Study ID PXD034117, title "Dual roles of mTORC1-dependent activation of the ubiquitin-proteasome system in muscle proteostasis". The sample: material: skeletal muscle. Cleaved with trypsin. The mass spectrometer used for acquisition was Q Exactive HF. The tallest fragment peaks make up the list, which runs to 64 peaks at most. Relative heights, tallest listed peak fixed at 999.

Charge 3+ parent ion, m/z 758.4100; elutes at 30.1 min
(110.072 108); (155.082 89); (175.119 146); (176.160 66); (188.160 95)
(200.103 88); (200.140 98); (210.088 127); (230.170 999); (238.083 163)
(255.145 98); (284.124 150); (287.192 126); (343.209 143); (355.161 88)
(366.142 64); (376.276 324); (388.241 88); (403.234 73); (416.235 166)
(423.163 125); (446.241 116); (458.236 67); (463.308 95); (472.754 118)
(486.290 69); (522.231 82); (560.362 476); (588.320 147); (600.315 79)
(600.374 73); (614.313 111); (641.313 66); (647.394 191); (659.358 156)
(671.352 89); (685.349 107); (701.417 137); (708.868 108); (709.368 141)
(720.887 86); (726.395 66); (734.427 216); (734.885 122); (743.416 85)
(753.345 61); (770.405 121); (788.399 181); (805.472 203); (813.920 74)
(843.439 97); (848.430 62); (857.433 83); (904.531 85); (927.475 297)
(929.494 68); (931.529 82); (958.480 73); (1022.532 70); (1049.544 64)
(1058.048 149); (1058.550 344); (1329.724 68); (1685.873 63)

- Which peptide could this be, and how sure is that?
  (+229.16)-GEATAERPGEAAVASSPSK(+229.16)
Match probability: 99%

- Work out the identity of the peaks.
  y1 (376.28) | y2 (463.31) | y3 (560.36) | y4 (647.39) | y5 (734.43) | y6(2+) (403.23) | y7 (904.53) | y12 (1329.72) | y13(2+) (743.42) | y17(2+) (929.49) | b1 (287.19) | b2 (416.24) | b4 (588.32) | b5 (659.36) | b6 (788.40) | b7(2+) (472.75) | b10(2+) (614.31) | b12(2+) (685.35) | b13(2+) (734.89) | b14(2+) (770.41) | b15(2+) (813.92) | b16(2+) (857.43) | b7-17 (927.48) | b11-17(2+) (641.31) | b16-18(2+) (848.43) | a2 (388.24) | int PG (155.08) | int PGE (284.12) | int PGEA (355.16) | int TAER (458.24) | tag ion (230.17)

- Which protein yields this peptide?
  Myristoylated alanine-rich C-kinase substrate (Marcks, P26645), residues 12 to 30.

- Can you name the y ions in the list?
  y1, y2, y3, y4, y5, y6, y7, y12, y13 and y17.

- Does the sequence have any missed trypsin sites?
  It has none.

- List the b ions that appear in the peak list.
  b1, b2, b4, b5, b6, b7, b10, b12, b13, b14, b15 and b16.